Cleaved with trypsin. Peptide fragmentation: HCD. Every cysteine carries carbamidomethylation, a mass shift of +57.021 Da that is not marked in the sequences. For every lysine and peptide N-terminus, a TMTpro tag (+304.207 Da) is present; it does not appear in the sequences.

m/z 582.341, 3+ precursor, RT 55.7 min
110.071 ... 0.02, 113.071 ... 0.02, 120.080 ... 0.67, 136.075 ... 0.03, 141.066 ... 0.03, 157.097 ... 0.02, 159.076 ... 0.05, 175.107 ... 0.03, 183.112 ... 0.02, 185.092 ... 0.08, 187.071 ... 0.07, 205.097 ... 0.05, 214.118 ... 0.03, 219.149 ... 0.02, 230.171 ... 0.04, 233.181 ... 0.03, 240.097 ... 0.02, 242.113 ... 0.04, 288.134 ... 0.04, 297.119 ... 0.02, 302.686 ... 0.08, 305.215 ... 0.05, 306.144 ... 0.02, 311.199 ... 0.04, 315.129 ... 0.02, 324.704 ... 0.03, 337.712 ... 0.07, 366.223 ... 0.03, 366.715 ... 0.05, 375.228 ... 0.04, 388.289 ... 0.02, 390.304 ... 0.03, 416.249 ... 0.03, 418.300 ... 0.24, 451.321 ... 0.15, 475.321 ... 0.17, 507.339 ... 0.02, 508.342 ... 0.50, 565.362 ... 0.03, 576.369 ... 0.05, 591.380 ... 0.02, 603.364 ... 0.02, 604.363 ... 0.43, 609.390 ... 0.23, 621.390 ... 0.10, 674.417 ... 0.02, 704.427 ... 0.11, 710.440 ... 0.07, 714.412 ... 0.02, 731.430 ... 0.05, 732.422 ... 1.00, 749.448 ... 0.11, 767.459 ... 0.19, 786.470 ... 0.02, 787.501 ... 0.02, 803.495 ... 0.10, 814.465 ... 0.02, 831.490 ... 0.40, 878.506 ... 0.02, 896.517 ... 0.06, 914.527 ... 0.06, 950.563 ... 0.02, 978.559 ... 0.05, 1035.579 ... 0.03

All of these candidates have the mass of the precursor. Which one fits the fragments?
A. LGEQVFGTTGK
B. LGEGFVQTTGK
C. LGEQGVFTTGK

A
Match counts for b and y ions: 13 for A, 8 for B and 9 for C.

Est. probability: 99%
Annotation: b4 = 732.42, immonium F = 120.08, y2 = 508.34, b3 = 604.36, b5 = 831.49, b1 = 418.30, y3 = 609.39, y5 = 767.46, b2 = 475.32, y1 = 451.32, a4 = 704.43, y5-H2O = 749.45, a5 = 803.50, int GE = 187.07, y4 = 710.44, y6-H2O = 896.52, y6 = 914.53, cleaved tag = 305.22, int GT = 159.08, b6 = 978.56, int FG = 205.10, a3 = 576.37, y5-H2O++ = 375.23, int FGT-H2O = 288.13, a1 = 390.30, b7 = 1035.58, int GT-H2O = 141.07, b5-NH3 = 814.47, int GEQ = 315.13, y3-H2O = 591.38, int FGT = 306.14, int GEQ-H2O = 297.12, a6 = 950.56, b4-H2O = 714.41